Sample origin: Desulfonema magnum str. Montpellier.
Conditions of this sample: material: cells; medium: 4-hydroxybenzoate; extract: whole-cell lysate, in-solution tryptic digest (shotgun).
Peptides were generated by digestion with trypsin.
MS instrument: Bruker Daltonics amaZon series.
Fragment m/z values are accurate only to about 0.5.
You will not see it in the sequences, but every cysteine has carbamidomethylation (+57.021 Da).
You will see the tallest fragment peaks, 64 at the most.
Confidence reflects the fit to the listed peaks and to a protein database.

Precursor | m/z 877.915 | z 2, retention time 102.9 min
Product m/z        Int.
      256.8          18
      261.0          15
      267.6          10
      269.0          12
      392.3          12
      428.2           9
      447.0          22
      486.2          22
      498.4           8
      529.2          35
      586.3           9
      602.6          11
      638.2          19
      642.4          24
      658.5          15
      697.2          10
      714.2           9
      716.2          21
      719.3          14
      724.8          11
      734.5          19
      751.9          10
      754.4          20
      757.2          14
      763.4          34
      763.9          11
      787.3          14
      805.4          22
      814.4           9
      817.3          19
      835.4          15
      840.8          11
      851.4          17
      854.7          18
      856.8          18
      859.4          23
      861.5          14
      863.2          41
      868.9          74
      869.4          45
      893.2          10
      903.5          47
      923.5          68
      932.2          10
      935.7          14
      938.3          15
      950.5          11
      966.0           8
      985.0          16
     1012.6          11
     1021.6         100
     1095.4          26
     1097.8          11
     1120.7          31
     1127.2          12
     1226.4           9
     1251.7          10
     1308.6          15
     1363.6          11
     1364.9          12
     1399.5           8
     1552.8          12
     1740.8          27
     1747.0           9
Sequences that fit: {"VMSEGMVESYIHMGGK": "99%"}
Chemical formula: C74H119N19O24S3
Theoretical neutral mass: 1753.7837 Da
Bond coverage: 11 of 15
From protein: Elongation factor Ts (tsf, A0A975GPF6)
Position in protein: 56-71
Organism: Desulfonema magnum
Residues whose order the peaks leave open: V1-S3, G14-K16
Identified fragments: y(3) = 261.0 | y(4) = 392.3 | y(8) 2+ or b(4) = 447.0 | b(5)-H2O = 486.2 | y(5) = 529.2 | y(6) = 642.4 | b(7)-H2O = 716.2 | y(13) 2+ = 719.3 | b(7) = 734.5 | y(7)-H2O = 787.3 | y(7) = 805.4 | b(8) = 863.2 | precursor-H2O 2+ = 868.9 | b(9) = 950.5 | y(9) = 1021.6 | b(10)-H2O = 1095.4 | y(10) = 1120.7 | b(11) = 1226.4 | y(11) = 1251.7 | y(12) = 1308.6 | b(12) = 1363.6